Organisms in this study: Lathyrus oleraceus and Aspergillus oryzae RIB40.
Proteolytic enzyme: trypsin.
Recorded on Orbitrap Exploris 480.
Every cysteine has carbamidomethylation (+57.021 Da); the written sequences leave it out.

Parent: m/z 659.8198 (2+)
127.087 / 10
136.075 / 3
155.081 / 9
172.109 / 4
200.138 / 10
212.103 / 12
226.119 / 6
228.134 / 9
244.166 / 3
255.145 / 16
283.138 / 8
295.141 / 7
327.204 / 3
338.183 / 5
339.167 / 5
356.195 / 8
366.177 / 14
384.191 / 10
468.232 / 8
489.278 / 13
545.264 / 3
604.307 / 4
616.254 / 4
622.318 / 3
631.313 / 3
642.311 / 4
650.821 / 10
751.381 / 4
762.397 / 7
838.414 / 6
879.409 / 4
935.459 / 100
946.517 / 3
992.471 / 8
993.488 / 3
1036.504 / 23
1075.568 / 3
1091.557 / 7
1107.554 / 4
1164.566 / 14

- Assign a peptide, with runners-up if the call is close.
  - GPGATPSFDGSGLR (0.99)

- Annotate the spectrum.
  - a2, 127.087
- b2, 155.081
- b3, 212.103
- internal PGA, 226.119
- a4, 255.145
- b4, 283.138
- a5, 356.195
- b5-H2O, 366.177
- b5, 384.191
- y9++, 468.232
- y5, 489.278
- y11-H2O++, 545.264
- y6, 604.307
- y13++, 631.313
- precursor-H2O++, 650.821
- y7, 751.381
- y8, 838.414
- y9, 935.459
- y10, 1036.504
- y11, 1107.554
- y12, 1164.566

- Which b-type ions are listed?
  b2, b3, b4 and b5.